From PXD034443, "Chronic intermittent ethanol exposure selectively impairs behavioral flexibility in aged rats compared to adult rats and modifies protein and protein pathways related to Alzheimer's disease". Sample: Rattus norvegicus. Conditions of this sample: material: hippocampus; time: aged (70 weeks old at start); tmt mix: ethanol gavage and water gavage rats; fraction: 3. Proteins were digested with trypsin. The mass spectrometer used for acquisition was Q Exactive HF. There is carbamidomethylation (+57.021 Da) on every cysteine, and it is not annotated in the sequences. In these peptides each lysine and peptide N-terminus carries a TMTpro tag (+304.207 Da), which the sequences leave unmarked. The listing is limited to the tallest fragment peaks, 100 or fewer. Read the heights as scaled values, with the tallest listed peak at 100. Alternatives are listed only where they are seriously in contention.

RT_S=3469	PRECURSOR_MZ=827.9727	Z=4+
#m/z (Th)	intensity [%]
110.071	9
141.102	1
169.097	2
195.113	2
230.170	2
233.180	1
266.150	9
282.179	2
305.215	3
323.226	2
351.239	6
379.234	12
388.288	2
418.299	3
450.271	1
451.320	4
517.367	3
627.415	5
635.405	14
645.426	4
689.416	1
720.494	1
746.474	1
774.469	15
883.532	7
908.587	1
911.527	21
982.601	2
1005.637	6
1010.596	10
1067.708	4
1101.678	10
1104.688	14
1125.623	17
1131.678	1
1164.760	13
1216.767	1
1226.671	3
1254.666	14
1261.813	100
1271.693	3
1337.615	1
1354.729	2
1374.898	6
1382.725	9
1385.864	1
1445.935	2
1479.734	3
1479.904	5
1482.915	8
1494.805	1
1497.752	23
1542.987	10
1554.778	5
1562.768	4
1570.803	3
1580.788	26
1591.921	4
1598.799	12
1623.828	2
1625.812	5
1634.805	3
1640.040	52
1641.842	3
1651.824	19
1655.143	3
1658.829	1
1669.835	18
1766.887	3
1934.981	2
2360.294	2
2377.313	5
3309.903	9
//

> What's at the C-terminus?
Lysine, symbol K.

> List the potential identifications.
LVQEHVDEQDTAPPALPPKPSK
Estimated probability: 99%

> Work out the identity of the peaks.
1261.813 → y6
1640.040 → y10
1580.788 → b11-H2O
1497.752 → b10
911.527 → b5
1651.824 → b12-H2O
1669.835 → b12
1125.623 → b7
774.469 → b4
1254.666 → b8
635.405 → y3
1164.760 → y5
1598.799 → b11
379.234 → int. PPAL
1010.596 → b6
1542.987 → y9
1382.725 → b9
110.071 → Imm-H
266.150 → int. APP
883.532 → a5
1374.898 → y7
627.415 → b3-H2O
1067.708 → y4
645.426 → b3
451.320 → y1
1479.734 → b10-H2O
517.367 → b2
1766.887 → b13
1641.842 → a12
418.299 → b1
1226.671 → a8
1570.803 → a11
305.215 → cleaved tag
169.097 → int. AP
982.601 → a6
1445.935 → y8
1934.981 → b15
282.179 → int. PAL
195.113 → int. PP
1354.729 → a9
908.587 → int. PALPPK
746.474 → a4
141.102 → int. AP-CO